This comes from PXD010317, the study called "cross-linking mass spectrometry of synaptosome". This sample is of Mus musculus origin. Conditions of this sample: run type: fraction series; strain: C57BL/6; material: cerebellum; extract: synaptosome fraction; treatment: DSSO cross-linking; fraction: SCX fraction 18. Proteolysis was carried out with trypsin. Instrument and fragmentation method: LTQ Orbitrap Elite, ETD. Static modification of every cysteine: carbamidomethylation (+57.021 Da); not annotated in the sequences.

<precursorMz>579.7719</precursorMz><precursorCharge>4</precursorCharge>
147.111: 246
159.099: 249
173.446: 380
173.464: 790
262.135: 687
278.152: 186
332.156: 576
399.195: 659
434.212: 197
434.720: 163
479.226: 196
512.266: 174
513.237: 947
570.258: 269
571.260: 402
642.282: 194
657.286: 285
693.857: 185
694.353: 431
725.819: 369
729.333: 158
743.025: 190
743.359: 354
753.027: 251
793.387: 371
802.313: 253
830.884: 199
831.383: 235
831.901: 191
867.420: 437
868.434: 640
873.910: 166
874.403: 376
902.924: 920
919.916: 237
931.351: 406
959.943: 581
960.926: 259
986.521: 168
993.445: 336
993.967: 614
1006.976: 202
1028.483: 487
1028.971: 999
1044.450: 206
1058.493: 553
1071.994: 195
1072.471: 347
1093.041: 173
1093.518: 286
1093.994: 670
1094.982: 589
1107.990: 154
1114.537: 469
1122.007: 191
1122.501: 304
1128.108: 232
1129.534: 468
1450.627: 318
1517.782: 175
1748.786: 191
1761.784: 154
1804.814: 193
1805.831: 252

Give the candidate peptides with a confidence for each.
1. DAQFYCELSYRLPSGNHMK (confidence 0.99)

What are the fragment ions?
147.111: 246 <y1>
159.099: 249 <none>
173.446: 380 <none>
173.464: 790 <none>
262.135: 687 <z2>
278.152: 186 <y2>
332.156: 576 <c3>
399.195: 659 <z3>
434.212: 197 <z8(2+)>
434.720: 163 <none>
479.226: 196 <c4>
512.266: 174 <z9(2+)>
513.237: 947 <z4>
570.258: 269 <z5>
571.260: 402 <z5+H>
642.282: 194 <c5>
657.286: 285 <z6>
693.857: 185 <z12(2+)>
694.353: 431 <none>
725.819: 369 <c11(2+)>
729.333: 158 <none>
743.025: 190 <none>
743.359: 354 <none>
753.027: 251 <none>
793.387: 371 <none>
802.313: 253 <c6>
830.884: 199 <c13(2+)>
831.383: 235 <c13(2+) iso1>
831.901: 191 <none>
867.420: 437 <z8>
868.434: 640 <z8+H>
873.910: 166 <none>
874.403: 376 <c14(2+)>
902.924: 920 <c15(2+)>
919.916: 237 <z15(2+)>
931.351: 406 <c7>
959.943: 581 <c16(2+)>
960.926: 259 <none>
986.521: 168 <none>
993.445: 336 <z16(2+)>
993.967: 614 <none>
1006.976: 202 <none>
1028.483: 487 <c17(2+)>
1028.971: 999 <none>
1044.450: 206 <c8>
1058.493: 553 <none>
1071.994: 195 <none>
1072.471: 347 <none>
1093.041: 173 <none>
1093.518: 286 <none>
1093.994: 670 <c18(2+)>
1094.982: 589 <none>
1107.990: 154 <none>
1114.537: 469 <none>
1122.007: 191 <none>
1122.501: 304 <none>
1128.108: 232 <none>
1129.534: 468 <none>
1450.627: 318 <c11>
1517.782: 175 <none>
1748.786: 191 <none>
1761.784: 154 <none>
1804.814: 193 <c15>
1805.831: 252 <c15 iso1>